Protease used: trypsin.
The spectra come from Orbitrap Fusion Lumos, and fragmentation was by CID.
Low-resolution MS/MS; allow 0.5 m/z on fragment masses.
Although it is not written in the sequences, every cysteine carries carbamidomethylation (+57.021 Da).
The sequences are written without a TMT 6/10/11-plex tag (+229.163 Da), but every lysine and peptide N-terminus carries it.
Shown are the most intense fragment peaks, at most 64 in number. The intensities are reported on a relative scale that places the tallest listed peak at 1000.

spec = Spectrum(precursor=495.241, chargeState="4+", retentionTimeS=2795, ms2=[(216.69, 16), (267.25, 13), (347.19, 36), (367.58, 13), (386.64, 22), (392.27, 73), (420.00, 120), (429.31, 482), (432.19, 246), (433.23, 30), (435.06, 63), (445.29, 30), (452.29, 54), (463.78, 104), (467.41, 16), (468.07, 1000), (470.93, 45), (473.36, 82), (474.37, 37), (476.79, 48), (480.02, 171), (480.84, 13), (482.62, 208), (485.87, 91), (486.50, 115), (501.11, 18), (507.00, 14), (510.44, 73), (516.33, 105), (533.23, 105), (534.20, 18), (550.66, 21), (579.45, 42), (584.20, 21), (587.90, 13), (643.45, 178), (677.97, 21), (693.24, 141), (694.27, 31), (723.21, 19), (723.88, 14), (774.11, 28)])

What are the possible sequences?
KHESCGQCTPCR, secure

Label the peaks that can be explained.
432.19,y_3
533.23,y_4
693.24,y_5
347.19,y_5++
470.93,b_4++
579.45,b_6++
643.45,b_7++
429.31,b_7+++
482.62,b_8+++
774.11,b_9++
516.33,b_9+++ or y_4-NH3
433.23,y_3 13C
534.20,y_4 13C
694.27,y_5 13C